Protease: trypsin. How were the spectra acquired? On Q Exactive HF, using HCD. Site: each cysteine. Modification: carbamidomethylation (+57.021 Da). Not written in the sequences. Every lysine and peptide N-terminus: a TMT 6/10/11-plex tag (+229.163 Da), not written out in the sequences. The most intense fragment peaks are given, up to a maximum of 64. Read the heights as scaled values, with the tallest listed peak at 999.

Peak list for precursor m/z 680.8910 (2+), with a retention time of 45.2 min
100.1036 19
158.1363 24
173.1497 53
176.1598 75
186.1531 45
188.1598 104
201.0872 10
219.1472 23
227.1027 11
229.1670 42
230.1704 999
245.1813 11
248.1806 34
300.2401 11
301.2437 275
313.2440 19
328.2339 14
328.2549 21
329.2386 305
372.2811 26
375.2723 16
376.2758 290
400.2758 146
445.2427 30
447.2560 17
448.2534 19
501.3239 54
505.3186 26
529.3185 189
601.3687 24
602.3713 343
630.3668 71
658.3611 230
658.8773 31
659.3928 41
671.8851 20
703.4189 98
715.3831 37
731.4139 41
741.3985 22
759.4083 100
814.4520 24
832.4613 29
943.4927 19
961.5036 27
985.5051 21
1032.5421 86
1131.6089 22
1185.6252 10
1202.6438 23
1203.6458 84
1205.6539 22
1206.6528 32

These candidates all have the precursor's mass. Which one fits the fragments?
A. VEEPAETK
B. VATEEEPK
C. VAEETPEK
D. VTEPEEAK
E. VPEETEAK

Result: C, VAEETPEK. Matched b and y ions: 4 for A, 11 for B, 13 for C, 4 for D and 4 for E.

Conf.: 0.99
Peak annotations: 201.0872 is int(AE), 227.1027 is int(PE), 230.1704 is cleaved tag, 301.2437 is a1, 329.2386 is b1, 372.2811 is a2, 376.2758 is y1, 400.2758 is b2, 501.3239 is a3, 505.3186 is y2, 529.3185 is b3, 602.3713 is y3, 630.3668 is a4, 658.3611 is b4, 671.8851 is precursor-H2O²⁺, 703.4189 is y4, 731.4139 is a5, 741.3985 is b5-H2O, 759.4083 is b5, 814.4520 is y5-H2O, 832.4613 is y5, 943.4927 is y6-H2O, 961.5036 is y6, 985.5051 is b7, 1032.5421 is y7